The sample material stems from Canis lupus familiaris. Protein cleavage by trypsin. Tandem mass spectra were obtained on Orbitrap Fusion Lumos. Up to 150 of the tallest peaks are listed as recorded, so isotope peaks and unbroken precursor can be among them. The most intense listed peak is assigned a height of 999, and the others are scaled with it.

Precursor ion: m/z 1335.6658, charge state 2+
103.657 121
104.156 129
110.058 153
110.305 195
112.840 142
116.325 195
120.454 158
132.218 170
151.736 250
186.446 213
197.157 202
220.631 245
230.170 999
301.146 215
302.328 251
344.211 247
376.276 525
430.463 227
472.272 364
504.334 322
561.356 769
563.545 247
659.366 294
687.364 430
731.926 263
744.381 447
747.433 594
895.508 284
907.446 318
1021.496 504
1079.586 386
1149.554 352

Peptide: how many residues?
18 residues in total.

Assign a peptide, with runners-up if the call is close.
(+229.16)-NQSQGYNQWQQGQFWGQK(+229.16) (99%)

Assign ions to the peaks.
cleaved tag (230.170), b1 (344.211), y1 (376.276), b2 (472.272), y2 (504.334), y3 (561.356), a4 (659.366), b4 (687.364), b5 (744.381), y4 (747.433), b6 (907.446), b7 (1021.496), y7 (1079.586), b8 (1149.554)